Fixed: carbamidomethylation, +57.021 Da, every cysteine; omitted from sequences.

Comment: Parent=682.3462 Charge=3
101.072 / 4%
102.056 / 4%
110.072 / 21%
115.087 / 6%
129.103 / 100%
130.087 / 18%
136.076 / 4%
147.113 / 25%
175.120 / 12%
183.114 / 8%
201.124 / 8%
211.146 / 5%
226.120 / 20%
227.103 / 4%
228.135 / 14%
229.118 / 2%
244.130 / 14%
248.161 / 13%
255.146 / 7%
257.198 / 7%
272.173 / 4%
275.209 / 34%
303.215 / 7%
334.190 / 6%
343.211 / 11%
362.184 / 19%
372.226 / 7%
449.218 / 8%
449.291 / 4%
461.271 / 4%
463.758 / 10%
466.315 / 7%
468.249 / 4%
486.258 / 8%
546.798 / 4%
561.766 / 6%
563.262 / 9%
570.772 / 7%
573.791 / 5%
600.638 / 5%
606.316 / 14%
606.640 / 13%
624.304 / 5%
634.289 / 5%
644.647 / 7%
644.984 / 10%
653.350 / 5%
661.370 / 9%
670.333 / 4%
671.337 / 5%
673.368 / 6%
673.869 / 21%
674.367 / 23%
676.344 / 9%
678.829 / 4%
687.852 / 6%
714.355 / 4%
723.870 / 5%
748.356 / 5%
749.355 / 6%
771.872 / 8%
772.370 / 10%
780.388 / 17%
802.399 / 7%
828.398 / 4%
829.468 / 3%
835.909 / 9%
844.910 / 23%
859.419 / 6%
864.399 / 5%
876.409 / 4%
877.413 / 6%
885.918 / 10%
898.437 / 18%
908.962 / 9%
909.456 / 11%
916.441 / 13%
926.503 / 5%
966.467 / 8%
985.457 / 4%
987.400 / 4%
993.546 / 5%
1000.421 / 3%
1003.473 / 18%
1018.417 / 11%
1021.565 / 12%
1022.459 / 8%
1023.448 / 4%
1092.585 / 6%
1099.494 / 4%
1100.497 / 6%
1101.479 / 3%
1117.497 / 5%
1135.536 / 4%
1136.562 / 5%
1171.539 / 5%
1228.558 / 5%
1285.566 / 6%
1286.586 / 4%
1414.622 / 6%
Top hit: LDKENAIDRAEQ[Deamidated]AEADKK (confidence 50%); alternatively LDKENALDRAEQ[Deamidated]AEADKK (confidence 50%)
I/L variants: identical fragment masses.
Interpreted peaks (best match): 147.113 = y1, 275.209 = y2, 461.271 = y4, 573.791 = y10++, 687.852 = y12++, 780.388 = y14++, 844.910 = y15++, 908.962 = y16++, 966.467 = y17++, 644.647 = y17+++, 229.118 = b2, 486.258 = b4, 671.337 = b6, 828.398 = b15++, 885.918 = b16++, 129.103 = y1-H2O, 130.087 = y1-NH3, 257.198 = y2-H2O, 372.226 = y3-H2O, 714.355 = y13-H2O++, 771.872 = y14-NH3++, 835.909 = y15-H2O++, 468.249 = b4-H2O, 201.124 = a2, 676.344 = precursor-H2O+++, 102.056 = Imm-E, 644.984 = y17+++ M+1, 772.370 = y14-NH3++ M+1

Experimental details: The material is from Homo sapiens. Sample conditions: material: cell line; strain: IOSE397. The proteins had been digested by trypsin. MS2 fragmentation method: HCD.